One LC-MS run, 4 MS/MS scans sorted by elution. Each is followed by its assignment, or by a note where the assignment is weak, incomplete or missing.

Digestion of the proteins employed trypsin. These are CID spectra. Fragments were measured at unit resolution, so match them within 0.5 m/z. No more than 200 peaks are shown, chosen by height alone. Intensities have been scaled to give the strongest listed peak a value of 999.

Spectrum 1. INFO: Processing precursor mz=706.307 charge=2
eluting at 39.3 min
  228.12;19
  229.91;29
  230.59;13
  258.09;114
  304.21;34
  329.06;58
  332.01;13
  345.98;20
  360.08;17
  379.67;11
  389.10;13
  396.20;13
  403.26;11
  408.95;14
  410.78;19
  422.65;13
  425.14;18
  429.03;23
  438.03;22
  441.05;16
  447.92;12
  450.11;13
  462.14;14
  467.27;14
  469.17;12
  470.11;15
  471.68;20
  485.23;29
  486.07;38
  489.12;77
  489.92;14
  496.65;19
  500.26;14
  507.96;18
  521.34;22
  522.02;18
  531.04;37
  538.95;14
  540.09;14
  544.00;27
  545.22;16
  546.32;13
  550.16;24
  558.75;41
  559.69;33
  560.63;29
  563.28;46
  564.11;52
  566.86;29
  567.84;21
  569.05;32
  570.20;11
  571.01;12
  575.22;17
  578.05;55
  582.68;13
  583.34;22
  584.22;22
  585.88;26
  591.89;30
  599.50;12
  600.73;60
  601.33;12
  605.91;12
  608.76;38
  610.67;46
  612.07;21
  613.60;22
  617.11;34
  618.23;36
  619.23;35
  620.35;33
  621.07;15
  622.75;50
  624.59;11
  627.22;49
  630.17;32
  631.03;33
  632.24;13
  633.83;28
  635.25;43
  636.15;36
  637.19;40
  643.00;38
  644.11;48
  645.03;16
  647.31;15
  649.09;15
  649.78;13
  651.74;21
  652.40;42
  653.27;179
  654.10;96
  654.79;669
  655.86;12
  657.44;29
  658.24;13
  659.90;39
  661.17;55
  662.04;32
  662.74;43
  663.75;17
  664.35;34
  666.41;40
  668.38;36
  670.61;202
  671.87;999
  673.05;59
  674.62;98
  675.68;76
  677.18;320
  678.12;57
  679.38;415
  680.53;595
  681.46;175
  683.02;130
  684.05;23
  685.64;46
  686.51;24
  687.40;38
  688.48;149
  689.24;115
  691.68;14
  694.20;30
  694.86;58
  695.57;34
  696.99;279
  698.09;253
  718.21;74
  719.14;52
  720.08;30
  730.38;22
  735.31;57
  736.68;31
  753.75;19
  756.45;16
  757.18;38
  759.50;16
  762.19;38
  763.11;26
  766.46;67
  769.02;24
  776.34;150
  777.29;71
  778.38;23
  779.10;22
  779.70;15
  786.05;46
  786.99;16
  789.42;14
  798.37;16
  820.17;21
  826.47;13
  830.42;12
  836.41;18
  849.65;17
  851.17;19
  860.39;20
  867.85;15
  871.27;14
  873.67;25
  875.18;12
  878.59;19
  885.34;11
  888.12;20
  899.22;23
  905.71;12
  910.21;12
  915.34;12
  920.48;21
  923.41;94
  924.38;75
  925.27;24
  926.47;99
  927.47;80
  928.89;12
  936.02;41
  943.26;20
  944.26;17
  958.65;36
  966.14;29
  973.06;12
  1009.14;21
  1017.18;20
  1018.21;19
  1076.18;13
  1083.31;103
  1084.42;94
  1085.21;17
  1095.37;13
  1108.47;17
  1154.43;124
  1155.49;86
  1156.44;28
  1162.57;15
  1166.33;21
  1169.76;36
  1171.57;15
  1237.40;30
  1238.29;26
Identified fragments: 304.21 y2 +ER; 563.28 y4 +C[Carbamidomethyl]V; 677.18 y5 +N; 776.34 y6 +V; 923.41 y7 +F; 1083.31 y8 +C[Carbamidomethyl]; 1154.43 y9 +A; 258.09 b2 +[Carbamidomethyl]-AE; 329.06 b3 +A; 489.12 b4 +C[Carbamidomethyl]; 735.31 b6 +FV; 1237.40 b10; 618.23 b5-H2O; 489.92 b4 iso1; 678.12 y5 iso1; 777.29 y6 iso1; 1155.49 y9 iso1; 1238.29 b10 iso1
Suggested sequence: [Carbamidomethyl]-AEAC[Carbamidomethyl]FVNC[Carbamidomethyl]VER
Probability correct: 55%
Lower-ranked matches: AE[Carbamidomethyl]AC[Carbamidomethyl]FVNC[Carbamidomethyl]VER (confidence 20%); something else (confidence 25%)
These differ only in where the modification sits.

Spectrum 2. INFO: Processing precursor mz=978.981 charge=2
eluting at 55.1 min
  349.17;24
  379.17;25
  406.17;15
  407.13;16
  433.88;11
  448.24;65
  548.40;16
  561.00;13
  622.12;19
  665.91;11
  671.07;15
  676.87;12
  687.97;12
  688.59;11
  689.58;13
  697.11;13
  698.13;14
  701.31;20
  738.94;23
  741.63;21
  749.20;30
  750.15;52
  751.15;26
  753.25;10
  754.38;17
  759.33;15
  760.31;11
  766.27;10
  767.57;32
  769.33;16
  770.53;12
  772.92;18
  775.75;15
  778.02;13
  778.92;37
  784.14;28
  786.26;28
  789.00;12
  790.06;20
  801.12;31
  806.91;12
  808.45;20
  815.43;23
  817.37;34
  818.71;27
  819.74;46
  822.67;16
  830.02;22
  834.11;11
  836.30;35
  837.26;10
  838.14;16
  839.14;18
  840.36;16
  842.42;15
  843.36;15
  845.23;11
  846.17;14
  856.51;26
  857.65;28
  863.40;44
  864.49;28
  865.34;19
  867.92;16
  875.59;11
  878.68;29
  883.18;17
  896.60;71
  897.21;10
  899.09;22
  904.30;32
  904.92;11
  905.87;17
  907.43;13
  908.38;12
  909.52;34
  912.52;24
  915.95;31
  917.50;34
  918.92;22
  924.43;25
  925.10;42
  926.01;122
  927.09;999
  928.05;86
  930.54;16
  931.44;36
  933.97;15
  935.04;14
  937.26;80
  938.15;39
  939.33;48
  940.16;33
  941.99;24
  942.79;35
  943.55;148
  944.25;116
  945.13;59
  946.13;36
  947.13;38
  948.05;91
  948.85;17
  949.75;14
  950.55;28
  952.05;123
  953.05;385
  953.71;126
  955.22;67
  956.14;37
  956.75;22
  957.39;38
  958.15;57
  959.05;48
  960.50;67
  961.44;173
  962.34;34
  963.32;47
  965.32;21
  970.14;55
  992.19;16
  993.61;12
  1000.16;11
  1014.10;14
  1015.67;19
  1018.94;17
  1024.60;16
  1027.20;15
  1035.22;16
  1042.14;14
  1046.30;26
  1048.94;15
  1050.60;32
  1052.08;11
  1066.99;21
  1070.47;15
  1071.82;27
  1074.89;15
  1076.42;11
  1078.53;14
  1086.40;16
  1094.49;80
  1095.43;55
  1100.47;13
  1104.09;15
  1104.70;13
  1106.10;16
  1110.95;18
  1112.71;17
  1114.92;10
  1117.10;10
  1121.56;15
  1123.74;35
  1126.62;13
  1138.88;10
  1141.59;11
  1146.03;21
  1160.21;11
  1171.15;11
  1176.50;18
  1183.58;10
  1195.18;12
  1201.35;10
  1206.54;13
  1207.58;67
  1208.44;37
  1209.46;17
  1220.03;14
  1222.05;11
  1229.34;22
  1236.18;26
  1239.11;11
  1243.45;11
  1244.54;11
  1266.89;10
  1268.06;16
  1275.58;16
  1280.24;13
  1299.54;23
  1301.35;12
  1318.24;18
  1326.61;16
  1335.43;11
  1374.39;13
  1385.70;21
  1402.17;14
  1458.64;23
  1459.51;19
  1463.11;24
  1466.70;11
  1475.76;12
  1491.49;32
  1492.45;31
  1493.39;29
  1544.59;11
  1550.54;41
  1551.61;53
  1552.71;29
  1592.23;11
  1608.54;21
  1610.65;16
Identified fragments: 349.17 y3 +TTK; 448.24 y4 +V; 836.30 y8; 965.32 y9 +E; 1094.49 y10 +E; 1207.58 y11 +I; 750.15 b5; 863.40 b6 +I; 379.17 a2; 751.15 b5 iso1; 837.26 y8 iso1; 864.49 b6 iso1; 1095.43 y10 iso1
Suggested sequence: [Carbamidomethyl]-YWSQQIEESTTVVTTK
Probability correct: 40%
Lower-ranked matches: something else (confidence 60%)

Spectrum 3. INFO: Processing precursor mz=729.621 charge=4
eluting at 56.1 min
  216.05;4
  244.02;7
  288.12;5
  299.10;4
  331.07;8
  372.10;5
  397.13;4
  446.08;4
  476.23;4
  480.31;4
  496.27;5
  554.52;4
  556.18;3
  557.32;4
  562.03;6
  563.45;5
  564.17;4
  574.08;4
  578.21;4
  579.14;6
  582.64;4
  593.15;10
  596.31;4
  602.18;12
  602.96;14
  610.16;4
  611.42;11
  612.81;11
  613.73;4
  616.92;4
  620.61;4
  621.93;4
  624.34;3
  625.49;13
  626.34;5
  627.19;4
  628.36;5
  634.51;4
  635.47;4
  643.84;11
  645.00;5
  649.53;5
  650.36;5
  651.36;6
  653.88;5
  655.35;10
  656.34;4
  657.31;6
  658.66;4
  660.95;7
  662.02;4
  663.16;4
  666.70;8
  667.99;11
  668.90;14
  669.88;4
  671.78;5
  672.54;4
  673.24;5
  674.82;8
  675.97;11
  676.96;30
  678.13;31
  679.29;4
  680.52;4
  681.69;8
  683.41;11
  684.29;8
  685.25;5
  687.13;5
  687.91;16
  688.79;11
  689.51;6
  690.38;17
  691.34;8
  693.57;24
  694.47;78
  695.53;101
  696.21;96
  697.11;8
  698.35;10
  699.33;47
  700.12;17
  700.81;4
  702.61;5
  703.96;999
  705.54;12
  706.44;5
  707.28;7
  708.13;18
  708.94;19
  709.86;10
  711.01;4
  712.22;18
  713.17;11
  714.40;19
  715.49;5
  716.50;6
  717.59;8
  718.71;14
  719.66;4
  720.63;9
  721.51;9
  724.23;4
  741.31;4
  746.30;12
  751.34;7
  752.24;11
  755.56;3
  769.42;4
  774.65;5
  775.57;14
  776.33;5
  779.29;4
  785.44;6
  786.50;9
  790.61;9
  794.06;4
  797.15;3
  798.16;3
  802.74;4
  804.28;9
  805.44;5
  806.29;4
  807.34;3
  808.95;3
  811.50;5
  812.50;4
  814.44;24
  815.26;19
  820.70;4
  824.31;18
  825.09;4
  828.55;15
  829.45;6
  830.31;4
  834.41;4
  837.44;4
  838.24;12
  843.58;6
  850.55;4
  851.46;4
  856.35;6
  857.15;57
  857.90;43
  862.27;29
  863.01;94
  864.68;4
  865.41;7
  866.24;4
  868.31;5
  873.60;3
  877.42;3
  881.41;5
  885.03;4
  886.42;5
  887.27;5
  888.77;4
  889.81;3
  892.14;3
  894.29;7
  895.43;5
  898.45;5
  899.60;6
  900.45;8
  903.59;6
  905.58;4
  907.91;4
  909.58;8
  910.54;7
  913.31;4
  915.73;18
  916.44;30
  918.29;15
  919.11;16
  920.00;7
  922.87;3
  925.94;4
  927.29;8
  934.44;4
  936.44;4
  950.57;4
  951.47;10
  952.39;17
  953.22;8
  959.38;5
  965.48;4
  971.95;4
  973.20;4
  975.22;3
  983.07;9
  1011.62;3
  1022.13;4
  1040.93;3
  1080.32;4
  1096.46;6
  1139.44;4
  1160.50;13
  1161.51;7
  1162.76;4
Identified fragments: 699.33 y13++; 703.96 b12++
Suggested sequence: [Carbamidomethyl]-IC[Carbamidomethyl]DFSNASKPQTIQESTGGIVEVLHK
Probability correct: 30%
Lower-ranked matches: something else (confidence 70%)

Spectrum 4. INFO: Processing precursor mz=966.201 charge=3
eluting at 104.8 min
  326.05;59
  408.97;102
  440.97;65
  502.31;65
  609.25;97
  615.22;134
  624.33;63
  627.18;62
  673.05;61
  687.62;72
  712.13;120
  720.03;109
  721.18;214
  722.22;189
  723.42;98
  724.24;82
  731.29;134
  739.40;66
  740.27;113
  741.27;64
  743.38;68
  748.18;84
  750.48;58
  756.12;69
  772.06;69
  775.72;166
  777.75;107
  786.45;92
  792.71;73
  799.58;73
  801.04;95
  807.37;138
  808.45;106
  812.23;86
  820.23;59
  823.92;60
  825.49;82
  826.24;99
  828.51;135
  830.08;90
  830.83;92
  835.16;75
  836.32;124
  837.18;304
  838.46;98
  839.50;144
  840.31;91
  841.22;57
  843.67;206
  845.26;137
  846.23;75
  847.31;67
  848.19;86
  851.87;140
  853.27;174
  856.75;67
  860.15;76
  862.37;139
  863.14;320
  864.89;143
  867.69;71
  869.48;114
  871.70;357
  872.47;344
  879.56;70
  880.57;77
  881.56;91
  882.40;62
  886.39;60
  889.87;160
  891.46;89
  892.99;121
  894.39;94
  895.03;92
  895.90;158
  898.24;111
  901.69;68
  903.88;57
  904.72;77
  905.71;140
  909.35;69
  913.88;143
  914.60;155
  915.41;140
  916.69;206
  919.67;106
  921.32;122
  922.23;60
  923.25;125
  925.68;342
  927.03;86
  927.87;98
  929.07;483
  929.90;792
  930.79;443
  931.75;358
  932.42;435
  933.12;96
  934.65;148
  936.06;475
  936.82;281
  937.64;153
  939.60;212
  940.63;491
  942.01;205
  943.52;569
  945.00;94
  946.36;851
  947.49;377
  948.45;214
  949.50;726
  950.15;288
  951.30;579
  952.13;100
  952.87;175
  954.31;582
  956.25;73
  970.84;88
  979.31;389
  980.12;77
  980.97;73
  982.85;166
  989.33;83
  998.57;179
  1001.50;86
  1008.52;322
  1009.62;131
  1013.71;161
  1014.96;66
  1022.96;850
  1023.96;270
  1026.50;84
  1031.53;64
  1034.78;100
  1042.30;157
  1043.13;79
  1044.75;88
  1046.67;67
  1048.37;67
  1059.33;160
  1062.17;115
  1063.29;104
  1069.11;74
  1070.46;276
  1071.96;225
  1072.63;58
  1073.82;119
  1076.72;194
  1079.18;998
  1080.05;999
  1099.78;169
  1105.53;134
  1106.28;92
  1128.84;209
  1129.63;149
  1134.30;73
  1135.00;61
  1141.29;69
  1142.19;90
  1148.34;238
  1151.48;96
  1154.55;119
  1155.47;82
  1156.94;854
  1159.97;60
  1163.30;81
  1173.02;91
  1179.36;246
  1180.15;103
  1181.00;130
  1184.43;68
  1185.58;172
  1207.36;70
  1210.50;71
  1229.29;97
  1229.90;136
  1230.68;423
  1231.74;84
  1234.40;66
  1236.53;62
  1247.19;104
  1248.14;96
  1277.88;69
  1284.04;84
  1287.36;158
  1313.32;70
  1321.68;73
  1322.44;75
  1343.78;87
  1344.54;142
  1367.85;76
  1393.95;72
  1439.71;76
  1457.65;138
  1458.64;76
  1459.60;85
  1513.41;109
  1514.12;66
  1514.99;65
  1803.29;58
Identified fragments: no assignments
Suggested sequence: none found